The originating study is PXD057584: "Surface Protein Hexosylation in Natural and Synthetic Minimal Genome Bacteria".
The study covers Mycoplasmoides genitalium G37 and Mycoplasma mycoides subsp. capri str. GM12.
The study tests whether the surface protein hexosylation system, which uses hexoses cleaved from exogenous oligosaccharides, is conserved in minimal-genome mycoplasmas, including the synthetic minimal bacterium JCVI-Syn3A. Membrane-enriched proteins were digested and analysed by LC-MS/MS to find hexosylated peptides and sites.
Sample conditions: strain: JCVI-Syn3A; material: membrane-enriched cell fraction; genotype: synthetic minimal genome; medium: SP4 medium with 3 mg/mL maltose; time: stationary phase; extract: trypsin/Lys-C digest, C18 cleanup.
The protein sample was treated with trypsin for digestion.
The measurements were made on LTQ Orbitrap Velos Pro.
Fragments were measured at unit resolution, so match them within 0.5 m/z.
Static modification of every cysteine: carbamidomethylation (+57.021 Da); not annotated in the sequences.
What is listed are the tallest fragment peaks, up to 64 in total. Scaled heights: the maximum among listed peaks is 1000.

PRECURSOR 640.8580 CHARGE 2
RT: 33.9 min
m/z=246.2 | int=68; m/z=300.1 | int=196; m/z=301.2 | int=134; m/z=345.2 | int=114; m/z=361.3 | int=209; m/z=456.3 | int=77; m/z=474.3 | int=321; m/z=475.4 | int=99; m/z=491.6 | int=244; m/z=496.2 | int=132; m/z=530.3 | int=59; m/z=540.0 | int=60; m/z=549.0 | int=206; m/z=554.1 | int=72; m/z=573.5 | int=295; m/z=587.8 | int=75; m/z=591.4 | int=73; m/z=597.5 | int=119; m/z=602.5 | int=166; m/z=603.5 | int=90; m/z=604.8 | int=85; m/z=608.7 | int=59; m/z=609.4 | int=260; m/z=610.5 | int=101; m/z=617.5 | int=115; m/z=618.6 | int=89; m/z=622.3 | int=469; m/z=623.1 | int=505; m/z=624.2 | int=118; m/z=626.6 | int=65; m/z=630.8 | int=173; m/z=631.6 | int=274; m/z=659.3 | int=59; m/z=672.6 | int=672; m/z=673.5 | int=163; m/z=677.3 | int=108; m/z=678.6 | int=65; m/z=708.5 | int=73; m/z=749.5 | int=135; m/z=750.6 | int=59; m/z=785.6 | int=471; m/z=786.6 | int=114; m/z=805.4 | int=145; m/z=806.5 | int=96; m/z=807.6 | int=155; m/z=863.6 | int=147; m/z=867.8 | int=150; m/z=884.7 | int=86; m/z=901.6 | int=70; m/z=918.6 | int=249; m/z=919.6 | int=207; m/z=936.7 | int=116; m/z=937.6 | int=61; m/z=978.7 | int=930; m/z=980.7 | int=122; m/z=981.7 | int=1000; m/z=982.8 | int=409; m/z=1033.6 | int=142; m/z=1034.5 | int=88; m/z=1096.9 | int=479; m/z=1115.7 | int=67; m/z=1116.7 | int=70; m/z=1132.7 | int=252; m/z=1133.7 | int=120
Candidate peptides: {"SPDPVIVVEPTK": "very high, 99%"}
Modifications: none
Formula: C58H97N13O19
Monoisotopic mass: 1279.7024 Da
Precursor mass error: -0.7 ppm
Bond coverage: 10 of 11
Protein match: Pyruvate dehydrogenase E1 component subunit beta (pdhB, A0AAE2EIP0)
Order not fixed by the main ion series: T11-K12
Peaks accounted for: 345.2 y(3); 474.3 y(4); 573.5 y(5); 672.6 y(6); 785.6 y(7); 884.7 y(8); 981.7 y(9); 491.6 y(9)^2+; 1096.9 y(10); 549.0 y(10)^2+; 597.5 y(11)^2+; 300.1 b(3); 496.2 b(5); 609.4 b(6); 708.5 b(7); 807.6 b(8); 936.7 b(9); 1033.6 b(10); 456.3 y(4)-18; 540.0 y(10)-18^2+; 591.4 b(6)-18; 918.6 b(9)-18; 1116.7 b(11)-18; 475.4 y(4) isotope; 610.5 b(6) isotope; 673.5 y(6) isotope; 786.6 y(7) isotope; 937.6 b(9) isotope; 982.8 y(9) isotope; 1034.5 b(10) isotope